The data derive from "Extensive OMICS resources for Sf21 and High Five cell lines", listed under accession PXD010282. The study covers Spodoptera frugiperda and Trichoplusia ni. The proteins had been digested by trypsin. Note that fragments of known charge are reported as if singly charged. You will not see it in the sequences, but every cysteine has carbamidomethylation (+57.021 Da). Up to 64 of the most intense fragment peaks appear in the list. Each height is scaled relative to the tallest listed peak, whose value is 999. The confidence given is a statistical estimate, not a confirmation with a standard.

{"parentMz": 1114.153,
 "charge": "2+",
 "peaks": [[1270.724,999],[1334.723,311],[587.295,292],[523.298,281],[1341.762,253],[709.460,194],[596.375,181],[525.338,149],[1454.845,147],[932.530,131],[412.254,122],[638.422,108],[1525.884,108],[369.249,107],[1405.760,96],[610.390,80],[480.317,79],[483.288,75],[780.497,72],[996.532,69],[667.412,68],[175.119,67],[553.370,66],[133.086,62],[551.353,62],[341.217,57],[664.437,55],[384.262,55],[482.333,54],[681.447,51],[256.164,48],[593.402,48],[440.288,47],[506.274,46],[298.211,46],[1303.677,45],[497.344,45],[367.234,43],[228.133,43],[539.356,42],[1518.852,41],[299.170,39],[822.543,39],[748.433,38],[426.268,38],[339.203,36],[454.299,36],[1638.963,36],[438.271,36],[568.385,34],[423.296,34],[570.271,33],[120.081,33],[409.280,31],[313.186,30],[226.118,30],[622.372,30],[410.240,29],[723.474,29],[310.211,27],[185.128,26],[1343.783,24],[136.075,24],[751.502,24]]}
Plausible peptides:
1. GVALALLALAPQLPAAAVPPAM(+15.99)R: 0.99
Modifications: oxidation on M22 | Matched intensity: 70% | Cleavages seen: 11 of 22 | Order taken from the database: G1-A3, P11-L13, P14-V18, P19-M22
Fragment annotation:
* 175.12 = y1
* 228.13 = b3
* 256.16 = int(ALA)
* 298.21 = int(LAL)
* 313.19 = int(AAAV)
* 339.20 = int(PQL)
* 341.22 = b4
* 369.25 = int(ALAL)
* 384.26 = a5
* 410.24 = int(LAPQ)
* 412.25 = b5
* 497.34 = a6
* 523.30 = y5-CH4SO
* 525.34 = b6
* 570.27 = y5-NH3
* 587.30 = y5
* 638.42 = b7
* 709.46 = b8
* 822.54 = b9
* 932.53 = y10-CH4SO
* 996.53 = y10
* 1270.72 = y13-CH4SO
* 1334.72 = y13
* 1341.76 = y14-CH4SO
* 1405.76 = y14
* 1454.85 = y15-CH4SO
* 1518.85 = y15
* 1525.88 = y16-CH4SO
* 1638.96 = y17-CH4SO